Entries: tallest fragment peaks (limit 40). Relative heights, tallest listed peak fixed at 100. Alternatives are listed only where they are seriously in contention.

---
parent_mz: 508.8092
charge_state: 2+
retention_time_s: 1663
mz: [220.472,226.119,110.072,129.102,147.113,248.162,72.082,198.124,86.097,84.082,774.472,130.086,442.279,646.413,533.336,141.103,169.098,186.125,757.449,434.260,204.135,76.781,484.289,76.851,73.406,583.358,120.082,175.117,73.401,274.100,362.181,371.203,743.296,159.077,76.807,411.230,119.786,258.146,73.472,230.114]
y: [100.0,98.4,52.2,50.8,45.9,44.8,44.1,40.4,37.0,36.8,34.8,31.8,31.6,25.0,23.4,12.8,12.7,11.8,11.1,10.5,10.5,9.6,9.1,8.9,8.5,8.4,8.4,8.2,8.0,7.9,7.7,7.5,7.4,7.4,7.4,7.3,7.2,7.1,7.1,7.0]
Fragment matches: 72.082 [imm. V]; 84.082 [imm. K-NH3]; 86.097 [imm. L/I]; 129.102 [y1-H2O]; 130.086 [y1-NH3]; 147.113 [y1]; 226.119 [b2-NH3]; 248.162 [y2]; 371.203 [b3]; 434.260 [y4]; 484.289 [b4]; 533.336 [y5]; 583.358 [b5]; 646.413 [y6]; 757.449 [y7-NH3]; 774.472 [y7]
Likeliest peptide: GK(+57.02)QLVSVTK
Probability correct: 0.60
Close rivals: (+57.02)-GKQLVSVTK, probability 0.10
Positional isomers that this scan does not fully resolve.

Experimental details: This one is from Drosophila melanogaster. The sample: material: flight muscle. Proteolysis was carried out with trypsin. Peptides were fragmented with HCD and the spectra were recorded on Q Exactive HF.